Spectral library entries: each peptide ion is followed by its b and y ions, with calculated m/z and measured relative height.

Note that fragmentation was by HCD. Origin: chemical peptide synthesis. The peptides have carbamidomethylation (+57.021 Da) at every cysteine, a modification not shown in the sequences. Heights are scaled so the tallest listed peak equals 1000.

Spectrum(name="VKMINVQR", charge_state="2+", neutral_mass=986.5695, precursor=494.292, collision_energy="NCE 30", masses=[175.119,228.171,303.178,359.211,402.246,444.758,516.289,629.373,760.413,888.508], heights=[40,140,20,80,20,290,170,300,1000,50], ann=["y1","b2","y2","b3","y3","y7(2+)","y4","y5","y6","y7"])

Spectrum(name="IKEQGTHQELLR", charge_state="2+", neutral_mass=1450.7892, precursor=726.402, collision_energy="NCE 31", masses=[175.119,242.186,288.203,371.229,401.287,530.330,541.291,605.812,639.346,657.357,658.388,669.860,794.416,795.447,896.495,953.516,1081.575,1210.617,1277.685], heights=[290,220,70,190,130,90,130,570,50,40,250,1000,50,370,180,630,430,770,70], ann=["y1","b2","y2","b3","y3","y4","y9(2+)","y10(2+)","b11(2+)","b6","y5","y11(2+)","b7","y6","y7","y8","y9","y10","b11"])

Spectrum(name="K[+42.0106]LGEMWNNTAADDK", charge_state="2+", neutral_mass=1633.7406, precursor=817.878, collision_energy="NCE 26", masses=[147.113,262.140,284.197,341.218,377.167,448.204,470.261,519.241,601.301,620.289,676.283,732.825,734.332,787.381,848.374,901.424,1015.467,1034.454,1165.494,1187.551,1258.589,1294.537,1351.558,1373.615,1464.642], heights=[40,140,420,160,130,170,220,140,100,100,20,10,140,70,290,50,30,450,430,10,10,90,1000,20,110], ann=["y1","y2","b2","b3","y3","y4","b4","y5","b5","y6","y12(2+)","y13(2+)","y7","b6","y8","b7","b8","y9","y10","b10","b11","y11","y12","b12","y13"])

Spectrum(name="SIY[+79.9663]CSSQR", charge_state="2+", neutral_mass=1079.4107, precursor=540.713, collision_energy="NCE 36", masses=[175.119,201.123,303.178,390.210,444.153,477.242,497.197,637.272,880.302], heights=[210,180,50,90,60,230,30,360,1000], ann=["y1","b2","y2","y3","b3","y4","y7(2+)","y5","y6"])

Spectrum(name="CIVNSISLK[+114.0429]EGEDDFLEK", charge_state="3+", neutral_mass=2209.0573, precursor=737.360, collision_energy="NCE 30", masses=[147.113,274.122,276.155,373.190,389.239,536.308,574.265,651.335,662.307,762.365,766.362,818.907,862.423,919.444,952.426,968.979,1081.468,1323.606,1523.722], heights=[460,1000,360,290,220,200,100,240,480,250,270,120,230,210,950,270,800,300,280], ann=["y1","b2","y2","b3","y3","y4","b5","y5","y10(2+)","y12(2+)","y6","y13(2+)","y14(2+)","y15(2+)","y8","y16(2+)","y9","y10","y12"])

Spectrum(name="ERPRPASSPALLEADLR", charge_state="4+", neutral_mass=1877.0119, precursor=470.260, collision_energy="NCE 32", masses=[175.119,286.151,288.203,358.701,403.230,441.233,474.267,489.759,525.278,581.820,603.310,638.362,702.883,716.394,829.478,1049.549], heights=[80,20,520,10,80,160,210,30,1000,880,430,140,30,150,20,20], ann=["y1","b2","y2","y6(2+)","y3","b8(2+)","y4","b9(2+)","b10(2+)","b11(2+)","y5","b12(2+)","b13(2+)","y6","y7","b10"])

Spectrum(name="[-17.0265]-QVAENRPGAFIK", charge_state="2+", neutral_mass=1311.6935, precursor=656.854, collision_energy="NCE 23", masses=[147.113,260.197,282.145,407.265,411.187,451.764,453.725,516.285,527.259,551.804,583.801,632.377,681.331,788.478,835.406,902.521,906.443,1031.563,1053.511,1166.595], heights=[920,460,70,180,80,690,120,100,130,210,50,470,400,50,50,90,450,30,1000,860], ann=["y1","y2","b3","y3","b4","y8(2+)","b9(2+)","y9(2+)","b10(2+)","y10(2+)","b11(2+)","y6","b6","y7","b8","y8","b9","y9","b10","b11"])

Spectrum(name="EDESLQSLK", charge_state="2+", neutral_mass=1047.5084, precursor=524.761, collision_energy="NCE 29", masses=[147.113,245.077,260.197,347.229,475.287,588.372,675.404,804.446,919.473], heights=[740,250,220,640,680,570,1000,450,240], ann=["y1","b2","y2","y3","y4","y5","y6","y7","y8"])

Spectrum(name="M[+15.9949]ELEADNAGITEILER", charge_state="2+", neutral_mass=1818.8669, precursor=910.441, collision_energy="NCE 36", masses=[175.119,277.085,304.162,390.169,417.246,519.212,530.330,590.249,659.372,705.276,760.420,873.504,890.356,930.525,1001.563,1115.605,1230.632,1301.670,1430.712,1543.796], heights=[460,1000,140,970,290,180,330,20,160,20,600,160,20,920,470,790,550,700,400,100], ann=["y1","b2","y2","b3","y3","b4","y4","b5","y5","b6","y6","y7","b8","y8","y9","y10","y11","y12","y13","y14"])